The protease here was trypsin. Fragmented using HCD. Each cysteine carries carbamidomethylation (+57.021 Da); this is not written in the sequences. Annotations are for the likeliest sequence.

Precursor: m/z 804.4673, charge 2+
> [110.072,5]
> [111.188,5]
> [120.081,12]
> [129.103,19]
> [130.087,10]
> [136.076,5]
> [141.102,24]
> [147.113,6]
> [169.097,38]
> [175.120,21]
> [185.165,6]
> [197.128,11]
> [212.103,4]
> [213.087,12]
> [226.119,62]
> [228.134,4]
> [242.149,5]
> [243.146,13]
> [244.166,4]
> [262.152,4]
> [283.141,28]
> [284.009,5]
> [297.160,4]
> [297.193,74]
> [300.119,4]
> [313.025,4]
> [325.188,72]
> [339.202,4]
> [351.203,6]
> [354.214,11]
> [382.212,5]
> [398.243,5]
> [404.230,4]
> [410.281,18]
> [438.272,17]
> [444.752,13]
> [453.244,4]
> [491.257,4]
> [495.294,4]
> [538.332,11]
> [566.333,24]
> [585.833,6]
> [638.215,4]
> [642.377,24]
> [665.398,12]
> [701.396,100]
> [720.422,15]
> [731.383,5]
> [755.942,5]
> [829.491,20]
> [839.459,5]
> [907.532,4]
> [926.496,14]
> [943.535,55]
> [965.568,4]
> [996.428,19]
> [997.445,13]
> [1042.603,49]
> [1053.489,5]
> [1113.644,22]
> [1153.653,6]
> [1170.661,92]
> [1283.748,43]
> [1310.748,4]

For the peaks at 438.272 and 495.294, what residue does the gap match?
Spacing 57.022 -> glycine (G), residue mass 57.021.

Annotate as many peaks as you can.
y1 = 175.120; y4 = 404.230; y5 = 491.257; y7 = 701.396; y8 = 829.491; y9 = 943.535; y10 = 1042.603; y11 = 1113.644; y12 = 1170.661; y12 2+ = 585.833; y13 = 1283.748; y13 2+ = 642.377; y15 2+ = 720.422; y16 2+ = 755.942; b2 = 169.097; b3 = 226.119; b4 = 325.188; b5 = 438.272; b6 = 495.294; b7 = 566.333; b8 = 665.398; b10 = 907.532; a2 = 141.102; a4 = 297.193; a7 = 538.332; internal AGV = 228.134; internal LGA = 242.149; internal NK = 243.146

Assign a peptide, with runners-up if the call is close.
PAGVLGAVNKPLSATGR
How sure: high

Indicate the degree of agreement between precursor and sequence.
+2.8 ppm, based on a calculated m/z of 804.4650.

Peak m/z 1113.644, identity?
At m/z 1113.644 the ion is y11, which denotes the last 11 residues (AVNKPLSATGR), charge 1+.

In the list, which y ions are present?
y1, y4, y5, y7, y8, y9, y10, y11, y12, y13, y15 and y16.

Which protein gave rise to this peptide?
Sister chromatid cohesion protein PDS5 homolog A (PDS5A, Q29RF7), residues 1137 to 1153.